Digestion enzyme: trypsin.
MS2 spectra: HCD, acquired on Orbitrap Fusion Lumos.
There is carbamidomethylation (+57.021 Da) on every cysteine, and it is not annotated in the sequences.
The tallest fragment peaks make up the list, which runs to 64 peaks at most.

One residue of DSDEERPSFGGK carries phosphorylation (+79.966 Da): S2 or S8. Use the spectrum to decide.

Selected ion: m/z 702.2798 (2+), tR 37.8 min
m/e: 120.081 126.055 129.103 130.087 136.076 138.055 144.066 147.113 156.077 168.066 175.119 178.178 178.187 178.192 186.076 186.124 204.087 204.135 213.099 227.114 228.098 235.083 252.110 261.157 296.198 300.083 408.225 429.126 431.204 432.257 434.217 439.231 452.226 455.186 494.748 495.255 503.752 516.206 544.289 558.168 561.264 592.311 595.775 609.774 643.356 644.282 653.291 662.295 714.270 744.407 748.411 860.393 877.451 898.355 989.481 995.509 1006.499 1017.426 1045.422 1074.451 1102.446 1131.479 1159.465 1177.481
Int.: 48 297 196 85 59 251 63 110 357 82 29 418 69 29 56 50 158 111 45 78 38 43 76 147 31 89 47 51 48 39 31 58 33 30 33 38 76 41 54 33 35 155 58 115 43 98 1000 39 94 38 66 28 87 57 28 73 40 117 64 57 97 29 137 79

The site turns out to be S2: DS[Phospho]DEERPSFGGK. The assignment to S2 agrees with y9++ at 503.752, y6 at 592.311 and y8 at 877.451, while the assignment to S8 does not.

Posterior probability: 99%
Peak assignments: y1 (147.113), y2 (204.135), y3 (261.157), y4 (408.225), y5 (495.255), y6 (592.311), y7 (748.411), y8 (877.451), y8++ (439.231), y9 (1006.499), y9++ (503.752), y10++ (561.264), y1-H2O (129.103), y1-NH3 (130.087), y2-H2O (186.124), y9-NH3 (989.481), y9-H2O++ (494.748), y11-H3PO4++ (595.775), b3-H3PO4 (300.083), b4-H3PO4 (429.126), b5-H3PO4 (558.168), b6-H3PO4 (714.270), b8-H3PO4 (898.355), b9-H3PO4 (1045.422), b10-H3PO4 (1102.446), b11-H3PO4 (1159.465), prec-H3PO4++ (653.291), imm. F (120.081)